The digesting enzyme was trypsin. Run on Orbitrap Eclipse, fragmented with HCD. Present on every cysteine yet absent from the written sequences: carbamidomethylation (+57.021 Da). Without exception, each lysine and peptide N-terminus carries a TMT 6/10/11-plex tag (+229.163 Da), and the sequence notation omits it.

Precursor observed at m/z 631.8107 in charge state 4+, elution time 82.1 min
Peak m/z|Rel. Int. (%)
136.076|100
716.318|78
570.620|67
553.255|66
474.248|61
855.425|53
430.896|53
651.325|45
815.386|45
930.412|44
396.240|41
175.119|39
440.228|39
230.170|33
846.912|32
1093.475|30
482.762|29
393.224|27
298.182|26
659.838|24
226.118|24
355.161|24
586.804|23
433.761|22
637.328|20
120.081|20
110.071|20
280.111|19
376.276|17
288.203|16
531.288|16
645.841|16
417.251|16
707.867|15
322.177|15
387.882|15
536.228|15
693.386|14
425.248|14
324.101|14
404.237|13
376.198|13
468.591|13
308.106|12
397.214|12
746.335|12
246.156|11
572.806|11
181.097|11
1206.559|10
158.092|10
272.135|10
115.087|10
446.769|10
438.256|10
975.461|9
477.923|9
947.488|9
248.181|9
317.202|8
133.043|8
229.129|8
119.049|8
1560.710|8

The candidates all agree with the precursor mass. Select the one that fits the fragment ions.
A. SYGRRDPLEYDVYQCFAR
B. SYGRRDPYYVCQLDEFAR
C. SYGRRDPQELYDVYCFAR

C - SYGRRDPQELYDVYCFAR. Tally of matched b and y ions: 11 for A, 10 for B and 22 for C.

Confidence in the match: 0.99
Ion assignments:
- y1, 175.119
- y2, 246.156
- y3, 393.224
- y4, 553.255
- y5, 716.318
- y6, 815.386
- y7, 930.412
- y8, 1093.475
- y9, 1206.559
- y12, 1560.710
- b1, 317.202
- b4, 693.386
- b5++, 425.248
- b6++, 482.762
- b6+++, 322.177
- b7++, 531.288
- b8+++, 397.214
- b9++, 659.838
- b9+++, 440.228
- b10+++, 477.923
- b12++, 855.425
- b12+++, 570.620
- y1-NH3, 158.092
- y2-NH3, 229.129
- y3-NH3, 376.198
- y4-NH3, 536.228
- b6-NH3, 947.488
- b6-NH3++, 474.248
- b8-NH3++, 586.804
- b9-NH3++, 651.325
- b10-NH3++, 707.867
- b12-NH3++, 846.912
- int. PQ, 226.118
- int. RD, 272.135
- int. CF-CO, 280.111
- int. CF, 308.106
- int. YC, 324.101
- int. PQE, 355.161
- int. PQELYD, 746.335
- Imm-F, 120.081
- Imm-C(cam), 133.043
- Imm-Y, 136.076
- cleaved tag, 230.170